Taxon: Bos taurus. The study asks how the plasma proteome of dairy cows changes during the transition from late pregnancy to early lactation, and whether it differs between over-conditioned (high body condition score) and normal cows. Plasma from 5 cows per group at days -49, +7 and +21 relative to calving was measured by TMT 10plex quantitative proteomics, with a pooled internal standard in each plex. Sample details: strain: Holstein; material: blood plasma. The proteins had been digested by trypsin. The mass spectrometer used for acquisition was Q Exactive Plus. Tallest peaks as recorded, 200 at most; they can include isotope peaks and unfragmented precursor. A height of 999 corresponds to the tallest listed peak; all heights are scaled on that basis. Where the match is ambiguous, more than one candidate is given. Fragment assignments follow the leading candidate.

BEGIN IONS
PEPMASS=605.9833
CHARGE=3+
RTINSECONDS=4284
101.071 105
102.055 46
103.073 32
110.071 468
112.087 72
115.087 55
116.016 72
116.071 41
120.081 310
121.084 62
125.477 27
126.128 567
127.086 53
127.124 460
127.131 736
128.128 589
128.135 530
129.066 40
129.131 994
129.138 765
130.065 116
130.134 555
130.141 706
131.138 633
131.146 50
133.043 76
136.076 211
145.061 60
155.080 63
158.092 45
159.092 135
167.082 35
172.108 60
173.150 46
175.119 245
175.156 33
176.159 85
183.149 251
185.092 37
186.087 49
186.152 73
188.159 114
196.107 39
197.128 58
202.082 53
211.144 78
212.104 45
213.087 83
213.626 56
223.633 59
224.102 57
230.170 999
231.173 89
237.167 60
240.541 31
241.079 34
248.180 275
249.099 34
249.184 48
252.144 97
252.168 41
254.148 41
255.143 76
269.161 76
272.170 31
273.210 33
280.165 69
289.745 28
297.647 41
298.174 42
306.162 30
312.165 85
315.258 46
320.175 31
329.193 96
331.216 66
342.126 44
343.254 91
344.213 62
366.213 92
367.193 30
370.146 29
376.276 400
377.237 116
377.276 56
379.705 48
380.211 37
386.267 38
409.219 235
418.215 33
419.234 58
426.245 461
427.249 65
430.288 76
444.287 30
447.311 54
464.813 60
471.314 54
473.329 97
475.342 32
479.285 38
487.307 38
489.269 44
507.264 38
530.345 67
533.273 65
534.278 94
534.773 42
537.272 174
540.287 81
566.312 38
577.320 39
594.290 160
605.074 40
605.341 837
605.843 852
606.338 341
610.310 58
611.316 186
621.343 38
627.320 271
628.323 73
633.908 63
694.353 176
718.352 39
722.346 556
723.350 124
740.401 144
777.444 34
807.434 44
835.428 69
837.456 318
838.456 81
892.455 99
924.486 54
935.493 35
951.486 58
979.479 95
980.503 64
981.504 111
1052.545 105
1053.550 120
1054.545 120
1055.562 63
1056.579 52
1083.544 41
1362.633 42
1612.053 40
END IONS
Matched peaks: whole tag 230.170 | reporter 129.131 | reporter 129.138 | reporter 127.131 | reporter 130.141 | reporter 131.138 | reporter 128.128 | reporter 126.128 | b4 722.346 | reporter 130.134 | reporter 128.135 | y4 426.245 | reporter 127.124 | y8 837.456 | Imm-F 120.081 | y6 627.320 | y1 175.119 | y4-NH3 409.219 | a4 694.353 | b2 537.272 | b3 594.290 | y7 740.401 | b4 iso1 723.350 | b1 377.237 | y10 981.504 | Imm-Q 101.071 | b6 892.455 | y3 329.193 | b7 979.479 | whole tag iso1 231.173 | y3-NH3 312.165 | y8 iso1 838.456 | y5 540.287 | Imm-C(cam) 133.043 | y6 iso1 628.323 | Imm-R-NH3 112.087 | b5 835.428 | int. SPL-H2O 280.165 | y4 iso1 427.249 | Imm-F iso1 121.084 | y8 2+ 419.234 | a7 951.486 | y4 2+ 213.626 | y9 924.486 | reporter 131.146 | y1-NH3 158.092 | a5 807.434 | int. SPL 298.174
ID: [+229.1629]-FC[+57.0215]GQLGSPLSNPPGR (99%)
Modifications: a TMT 6/10/11-plex tag on the N-terminus and carbamidomethylation on C2 | Calculated monoisotopic mass: 1814.9300 Da | Precursor error: -1.1 ppm | Share of listed intensity explained: 59% | Source protein: Complement C1r subcomponent (C1R, A0A3Q1MGP1) | Neutral mass: 1814.928 Da | Residues whose order the peaks leave open: P13-G14